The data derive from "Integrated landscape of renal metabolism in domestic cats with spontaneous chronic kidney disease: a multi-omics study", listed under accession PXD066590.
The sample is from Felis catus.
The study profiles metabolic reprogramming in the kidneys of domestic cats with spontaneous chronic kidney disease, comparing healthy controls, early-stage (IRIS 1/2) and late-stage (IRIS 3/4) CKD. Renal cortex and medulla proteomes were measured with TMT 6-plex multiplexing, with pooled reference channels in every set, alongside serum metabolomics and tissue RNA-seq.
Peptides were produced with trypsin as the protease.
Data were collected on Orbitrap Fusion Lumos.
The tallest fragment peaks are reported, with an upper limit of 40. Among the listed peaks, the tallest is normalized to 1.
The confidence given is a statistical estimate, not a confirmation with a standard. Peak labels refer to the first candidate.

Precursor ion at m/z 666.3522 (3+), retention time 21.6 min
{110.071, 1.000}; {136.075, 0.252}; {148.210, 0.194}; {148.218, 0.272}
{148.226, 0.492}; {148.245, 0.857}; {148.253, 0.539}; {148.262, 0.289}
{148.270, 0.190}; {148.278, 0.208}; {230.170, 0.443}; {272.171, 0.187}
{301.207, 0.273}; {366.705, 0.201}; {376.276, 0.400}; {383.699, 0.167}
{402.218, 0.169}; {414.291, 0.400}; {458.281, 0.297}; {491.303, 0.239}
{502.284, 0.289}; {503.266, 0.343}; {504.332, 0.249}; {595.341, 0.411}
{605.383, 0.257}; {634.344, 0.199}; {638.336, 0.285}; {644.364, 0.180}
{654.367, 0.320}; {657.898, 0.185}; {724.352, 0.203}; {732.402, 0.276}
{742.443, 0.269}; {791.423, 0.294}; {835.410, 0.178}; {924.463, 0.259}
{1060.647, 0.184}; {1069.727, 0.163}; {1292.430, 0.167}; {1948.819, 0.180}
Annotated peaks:
| m/z | ion |
|---|---|
| 376.276 | y1 +K[TMT6plex] |
| 491.303 | y2 +D |
| 654.367 | y3 +Y |
| 791.423 | y4 +H |
| 458.281 | b2 +[TMT6plex]-VE |
| 595.341 | b3 +H |
| 732.402 | b4 +H |
| 366.705 | b4++ |
| 110.071 | immonium H |
| 136.075 | immonium Y |
| 230.170 | intact tag |
Sequence: [TMT6plex]-VEHHFQQAHYDK[TMT6plex] (confidence 99%)
Precursor mass error: +1.3 ppm; Cleavages seen: 7 of 11; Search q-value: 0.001; Species: Felis catus; Observed mass: 1996.035 Da; Order not fixed by the main ion series: V1-E2, F5-A8